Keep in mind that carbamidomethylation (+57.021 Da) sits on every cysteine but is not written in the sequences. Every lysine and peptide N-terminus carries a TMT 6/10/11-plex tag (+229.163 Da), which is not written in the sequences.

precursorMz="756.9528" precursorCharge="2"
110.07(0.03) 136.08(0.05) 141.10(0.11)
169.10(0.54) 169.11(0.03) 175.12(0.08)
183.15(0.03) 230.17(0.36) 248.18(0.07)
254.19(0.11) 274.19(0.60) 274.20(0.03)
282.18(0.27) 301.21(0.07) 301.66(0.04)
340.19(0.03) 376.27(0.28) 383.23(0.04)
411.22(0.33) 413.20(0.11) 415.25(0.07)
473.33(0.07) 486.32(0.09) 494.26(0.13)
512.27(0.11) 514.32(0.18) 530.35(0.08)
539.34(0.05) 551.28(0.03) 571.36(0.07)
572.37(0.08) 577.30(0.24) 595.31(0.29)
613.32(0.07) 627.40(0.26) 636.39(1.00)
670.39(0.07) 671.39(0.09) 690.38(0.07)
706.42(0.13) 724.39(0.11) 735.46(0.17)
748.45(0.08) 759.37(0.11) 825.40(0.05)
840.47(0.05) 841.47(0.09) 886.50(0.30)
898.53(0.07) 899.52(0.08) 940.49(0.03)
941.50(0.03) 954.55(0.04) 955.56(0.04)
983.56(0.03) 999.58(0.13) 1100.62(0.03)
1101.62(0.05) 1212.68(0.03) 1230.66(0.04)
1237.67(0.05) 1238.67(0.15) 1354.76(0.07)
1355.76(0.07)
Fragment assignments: 376.27 y1; 473.33 y2; 530.35 y3; 690.38 y4; 886.50 y6; 999.58 y7; 301.21 b1; 415.25 b2; 514.32 b3; 627.40 b4; 983.56 b7; 486.32 a3; 955.56 a7; 748.45 prec-NH3++; 230.17 intact tag
Leading candidate: ANVLPVCGPK, probability 99%
Mods: only the fixed ones; Molecular formula: C62[13C]8H119N15[15N]2O17S; Precursor error: +0.7 ppm; Intensity explained: 25%; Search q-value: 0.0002

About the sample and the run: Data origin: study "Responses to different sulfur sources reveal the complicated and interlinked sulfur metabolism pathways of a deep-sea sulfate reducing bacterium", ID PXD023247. Species sampled: Oceanidesulfovibrio marinus. Recorded for this sample: run type: fraction series; strain: CS1; material: cells. The peptides result from digestion with trypsin. The instrument in this experiment was Q Exactive Plus; ions were fragmented by HCD.